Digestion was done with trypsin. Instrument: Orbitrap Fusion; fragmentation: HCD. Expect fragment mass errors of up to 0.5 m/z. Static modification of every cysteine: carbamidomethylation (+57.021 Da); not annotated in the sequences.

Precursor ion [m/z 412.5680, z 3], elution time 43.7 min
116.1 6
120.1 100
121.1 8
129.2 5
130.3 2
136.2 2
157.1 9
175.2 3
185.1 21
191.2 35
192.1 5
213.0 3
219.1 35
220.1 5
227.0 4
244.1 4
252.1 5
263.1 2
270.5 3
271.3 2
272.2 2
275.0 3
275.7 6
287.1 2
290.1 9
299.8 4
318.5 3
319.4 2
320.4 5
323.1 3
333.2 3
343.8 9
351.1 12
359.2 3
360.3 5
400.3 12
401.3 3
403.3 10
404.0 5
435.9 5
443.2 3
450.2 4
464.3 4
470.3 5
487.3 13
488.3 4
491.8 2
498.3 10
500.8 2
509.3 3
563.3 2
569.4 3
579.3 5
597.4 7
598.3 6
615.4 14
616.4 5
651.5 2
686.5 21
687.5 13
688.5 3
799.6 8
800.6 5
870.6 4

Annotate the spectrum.
244.1 (y2 +PK), 400.3 (y3 +R), 487.3 (y4 +S), 615.4 (y5 +Q), 686.5 (y6 +A), 343.8 (y6++), 799.6 (y7 +L), 870.6 (y8 +A), 435.9 (y8++), 509.3 (y9++ +F), 219.1 (b2 +FA), 275.7 (b5++ +FAL), 470.3 (y4-NH3), 191.2 (a2), 120.1 (immonium F), 401.3 (y3 isotope), 488.3 (y4 isotope), 616.4 (y5 isotope), 687.5 (y6 isotope), 800.6 (y7 isotope)

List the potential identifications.
- FAFALAQSRPK [0.99]

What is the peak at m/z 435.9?
The signal at m/z 435.9 corresponds to y8++, namely the last 8 residues (ALAQSRPK), charge 2+.

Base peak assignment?
m/z 120.1: immonium F, the immonium ion of phenylalanine.

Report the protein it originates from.
D-malate dehydrogenase [decarboxylating] (ttuC, A0A2N9AIL6), residues 176 to 186.

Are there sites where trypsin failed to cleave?
Missed cleavages: none.